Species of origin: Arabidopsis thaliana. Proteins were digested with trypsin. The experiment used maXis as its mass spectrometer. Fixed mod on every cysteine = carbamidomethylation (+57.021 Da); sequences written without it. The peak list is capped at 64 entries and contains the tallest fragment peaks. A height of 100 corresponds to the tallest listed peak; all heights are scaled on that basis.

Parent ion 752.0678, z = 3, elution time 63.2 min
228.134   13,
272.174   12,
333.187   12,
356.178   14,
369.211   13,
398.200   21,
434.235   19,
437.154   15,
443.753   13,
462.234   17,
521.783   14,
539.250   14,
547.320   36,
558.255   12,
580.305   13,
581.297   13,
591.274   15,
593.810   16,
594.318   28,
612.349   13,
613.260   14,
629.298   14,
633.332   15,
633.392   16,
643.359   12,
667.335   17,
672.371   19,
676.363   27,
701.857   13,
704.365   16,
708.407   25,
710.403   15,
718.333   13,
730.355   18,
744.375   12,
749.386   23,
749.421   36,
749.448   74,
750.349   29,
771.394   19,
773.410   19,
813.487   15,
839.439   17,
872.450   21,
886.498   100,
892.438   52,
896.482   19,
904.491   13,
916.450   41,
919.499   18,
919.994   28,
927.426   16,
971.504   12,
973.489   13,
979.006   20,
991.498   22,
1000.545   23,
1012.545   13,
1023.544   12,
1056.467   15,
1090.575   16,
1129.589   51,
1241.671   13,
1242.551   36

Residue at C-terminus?
Arginine, written R.

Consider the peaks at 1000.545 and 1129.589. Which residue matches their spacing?
That is a gap of 129.044, so it matches glutamate (E) (residue mass 129.043).

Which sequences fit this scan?
NISTPVISAELENPLELTSAR - confident, 99%

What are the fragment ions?
b2 228.134
y3 333.187
b4-H2O 398.200
y4 434.235
y8^2 443.753
y5 547.320
b6-H2O 594.318
y6 676.363
y8 886.498
y17^2 919.994
y9 1000.545
y10 1129.589

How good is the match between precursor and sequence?
m/z (calc) = 752.0690; error = -1.6 ppm.

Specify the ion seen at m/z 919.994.
The peak at m/z 919.994 is y17^2: the last 17 residues (PVISAELENPLELTSAR), charge 2+.

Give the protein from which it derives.
DNA-directed RNA polymerase III subunit 1 (NRPC1, F4JXF9), residues 1070 to 1090; number of other genes with the same peptide: 1.

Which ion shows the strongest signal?
The annotation at m/z 886.498 is y8, which stands for the last 8 residues (PLELTSAR), charge 1+.